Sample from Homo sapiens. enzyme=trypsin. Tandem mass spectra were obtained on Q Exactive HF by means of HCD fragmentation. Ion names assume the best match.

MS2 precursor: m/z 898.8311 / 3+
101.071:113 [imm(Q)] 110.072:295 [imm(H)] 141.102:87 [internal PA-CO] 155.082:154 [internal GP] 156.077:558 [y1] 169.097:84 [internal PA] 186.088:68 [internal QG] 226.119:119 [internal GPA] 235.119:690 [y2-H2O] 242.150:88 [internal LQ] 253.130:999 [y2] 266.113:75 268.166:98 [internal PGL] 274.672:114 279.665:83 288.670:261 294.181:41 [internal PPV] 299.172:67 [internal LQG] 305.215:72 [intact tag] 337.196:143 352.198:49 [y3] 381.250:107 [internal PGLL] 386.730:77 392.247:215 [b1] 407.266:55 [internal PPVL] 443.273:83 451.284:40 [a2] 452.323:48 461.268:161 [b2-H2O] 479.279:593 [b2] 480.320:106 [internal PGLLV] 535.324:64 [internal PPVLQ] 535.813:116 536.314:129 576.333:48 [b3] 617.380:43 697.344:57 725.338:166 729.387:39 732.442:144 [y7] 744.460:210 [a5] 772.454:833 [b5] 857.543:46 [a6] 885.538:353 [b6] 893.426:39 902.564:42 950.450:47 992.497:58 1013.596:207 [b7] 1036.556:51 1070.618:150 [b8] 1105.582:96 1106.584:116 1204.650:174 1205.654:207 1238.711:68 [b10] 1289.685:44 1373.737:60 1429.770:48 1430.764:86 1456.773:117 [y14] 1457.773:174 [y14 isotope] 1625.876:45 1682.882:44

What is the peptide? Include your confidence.
[TMTpro]-SSPPVLQGPAPAGFSQHPGLLVPH, 99%

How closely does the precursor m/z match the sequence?
The mass error is +3.7 ppm, as the calculated m/z is 898.8277.

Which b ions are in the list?
b1, b2, b3, b5, b6, b7, b8 and b10.

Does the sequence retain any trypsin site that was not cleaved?
No site was missed.

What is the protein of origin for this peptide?
Protein transport protein Sec16A (SEC16A, O15027), residues 73 to 96.